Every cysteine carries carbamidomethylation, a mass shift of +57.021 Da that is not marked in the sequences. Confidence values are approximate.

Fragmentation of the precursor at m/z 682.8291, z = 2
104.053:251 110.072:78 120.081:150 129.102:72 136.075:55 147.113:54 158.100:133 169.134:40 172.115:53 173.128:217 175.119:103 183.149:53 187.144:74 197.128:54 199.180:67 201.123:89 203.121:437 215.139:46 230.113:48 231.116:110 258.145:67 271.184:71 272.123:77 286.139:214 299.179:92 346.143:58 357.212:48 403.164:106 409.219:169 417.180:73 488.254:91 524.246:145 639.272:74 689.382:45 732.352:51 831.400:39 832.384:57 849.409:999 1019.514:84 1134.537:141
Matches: {"MVDGLPIN[Deamidated]DFSR": 0.99}
PTMs: deamidation on N8
Precursor mass error: -0.4 ppm
Matched intensity: 66%
Source protein: Malate dehydrogenase (LOC127355049, A0A8C4GJ15)
Position in protein: 299-310
Neutral mass: 1363.644 Da
Stretches of unproven order: M1-V2, P6-I7, F10-S11
Fragment annotation: 175.12 = y1, 409.22 = y3, 524.25 = y4, 639.27 = y5, 849.41 = y7, 1019.51 = y9, 1134.54 = y10, 231.12 = b2, 346.14 = b3, 403.16 = b4, 831.40 = y7-H2O, 832.38 = y7-NH3, 203.12 = a2, 272.12 = internal-VDG, 286.14 = internal-DGL, 104.05 = Imm-M, 120.08 = Imm-F

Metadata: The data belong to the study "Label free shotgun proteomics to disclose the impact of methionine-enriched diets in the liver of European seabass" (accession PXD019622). Species: Dicentrarchus labrax. Conditions of this sample: material: liver; time: 85 days of feeding. Proteins were proteolysed with trypsin. What were the spectra measured on? Q Exactive.